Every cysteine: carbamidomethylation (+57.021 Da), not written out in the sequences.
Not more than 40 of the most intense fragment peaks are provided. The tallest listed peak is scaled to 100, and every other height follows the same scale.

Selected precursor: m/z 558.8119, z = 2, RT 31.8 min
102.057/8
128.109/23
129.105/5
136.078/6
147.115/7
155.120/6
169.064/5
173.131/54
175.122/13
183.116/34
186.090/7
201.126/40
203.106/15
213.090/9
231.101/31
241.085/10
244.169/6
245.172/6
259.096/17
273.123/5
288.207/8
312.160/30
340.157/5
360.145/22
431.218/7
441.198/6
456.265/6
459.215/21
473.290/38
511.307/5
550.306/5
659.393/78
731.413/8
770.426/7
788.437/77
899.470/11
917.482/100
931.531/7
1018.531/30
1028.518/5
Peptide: GQSLAQQVASK, probability 0.90
Elemental formula: C46H81N15O17
Monoisotopic mass: 1115.5935 Da
Intensity explained: 6%
Bonds covered: 4 of 10
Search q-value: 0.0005
From protein: GntR family transcriptional regulator (CKN69_06180, A0A7Z8D030)
Protein positions: 9-19
Organism: Carnobacterium divergens
Order not fixed by the main ion series: G1-Q2, A5-S10
Matched peaks: y1-H2O (129.105); y1 (147.115); b2-NH3 (169.064); b2 (186.090); b3 (273.123); precursor-NH3^2 (550.306); y7 (731.413); y9 (931.531)
Probable second peptide in the scan: VTEEVSGQLR, charge 2, m/z 559.30; its peaks: y1 (175.122); b2 (201.126); y2 (288.207); b4 (459.215); y4 (473.290); y6 (659.393); y7 (788.437); y8 (917.482); y9 (1018.531)

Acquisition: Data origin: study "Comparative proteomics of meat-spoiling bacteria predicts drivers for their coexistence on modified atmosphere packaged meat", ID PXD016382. Recorded for this sample: material: bacterial cells; medium: meat simulation medium; time: exponential growth phase. Digestion enzyme: trypsin. Instrument used: Q Exactive HF-X. Fragmentation used: HCD.